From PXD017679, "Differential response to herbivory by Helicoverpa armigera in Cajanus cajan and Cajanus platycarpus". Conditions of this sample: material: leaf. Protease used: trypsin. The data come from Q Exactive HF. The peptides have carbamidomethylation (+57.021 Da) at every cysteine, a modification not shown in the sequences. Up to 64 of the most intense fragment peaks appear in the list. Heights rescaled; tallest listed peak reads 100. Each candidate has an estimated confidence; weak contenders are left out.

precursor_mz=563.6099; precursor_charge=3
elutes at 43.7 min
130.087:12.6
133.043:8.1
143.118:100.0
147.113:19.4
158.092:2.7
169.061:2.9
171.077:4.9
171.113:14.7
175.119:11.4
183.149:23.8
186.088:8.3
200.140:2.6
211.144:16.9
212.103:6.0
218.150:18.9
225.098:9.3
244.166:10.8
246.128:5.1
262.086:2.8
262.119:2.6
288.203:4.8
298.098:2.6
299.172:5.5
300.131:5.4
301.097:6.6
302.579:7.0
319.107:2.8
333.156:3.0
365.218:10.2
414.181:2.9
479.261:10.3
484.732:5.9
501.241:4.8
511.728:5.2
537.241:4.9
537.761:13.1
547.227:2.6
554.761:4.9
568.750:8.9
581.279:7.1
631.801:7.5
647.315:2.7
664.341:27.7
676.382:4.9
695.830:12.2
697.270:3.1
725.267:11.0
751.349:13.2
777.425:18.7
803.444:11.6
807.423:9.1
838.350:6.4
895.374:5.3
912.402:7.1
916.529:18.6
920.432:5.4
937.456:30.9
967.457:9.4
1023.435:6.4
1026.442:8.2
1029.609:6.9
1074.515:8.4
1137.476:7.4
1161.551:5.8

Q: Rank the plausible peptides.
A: {"GIQGATSHCLGQNFAK": "almost certain, 99%"}

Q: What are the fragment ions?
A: 130.09 y(1)-NH3, 133.04 C(cam) immonium, 143.12 a(2), 147.11 y(1), 158.09 int. QG-CO, 171.11 b(2), 186.09 int. QG, 200.14 y(2)-H2O, 218.15 y(2), 225.10 int. SH, 262.12 int. NF, 298.10 int. HC, 299.17 b(3), 300.13 int. GQN, 333.16 int. NFA, 365.22 y(3), 479.26 y(4), 537.76 y(9)^2, 581.28 y(10)^2, 631.80 y(11)^2, 647.32 y(6)-NH3, 664.34 y(6), 695.83 y(13)^2, 751.35 y(14)-NH3^2, 777.43 y(7), 895.37 b(9)-NH3, 912.40 b(9), 920.43 y(8)-NH3, 937.46 y(8), 1074.52 y(9), 1161.55 y(10)

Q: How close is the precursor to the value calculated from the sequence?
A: Error in ppm: -1.3 (calculated m/z 563.6106).

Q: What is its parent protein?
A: proline--tRNA ligase (KK1_010991, A0A151TXF6), residues 261 to 276.